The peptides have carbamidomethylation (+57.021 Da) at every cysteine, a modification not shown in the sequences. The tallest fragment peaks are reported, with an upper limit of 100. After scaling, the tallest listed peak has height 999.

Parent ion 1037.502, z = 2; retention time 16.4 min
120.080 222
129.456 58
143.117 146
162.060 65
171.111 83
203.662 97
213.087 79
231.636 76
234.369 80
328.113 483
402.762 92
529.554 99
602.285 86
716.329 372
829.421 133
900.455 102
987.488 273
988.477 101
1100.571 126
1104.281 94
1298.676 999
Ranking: {"AVFPDDMPTLSALPWEER": "90%"}
Theoretical neutral mass: 2072.9877 Da | Explained intensity: 78% | Backbone bonds with an ion: 7 of 17 | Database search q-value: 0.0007 | Residues whose order the peaks leave open: A1-V2, F3-M7, P8-T9, P14-R18
Assignments:
| m/z | ion |
|---|---|
| 120.08 | imm. F |
| 143.12 | a2 |
| 171.11 | b2 |
| 213.09 | internal PD |
| 328.11 | internal PDD |
| 716.33 | y5 |
| 829.42 | y6 |
| 900.46 | y7 |
| 987.49 | y8 |
| 1100.57 | y9 |
| 1298.68 | y11 |

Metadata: Proteolytic enzyme: trypsin. MS/MS acquired on Orbitrap Fusion Lumos.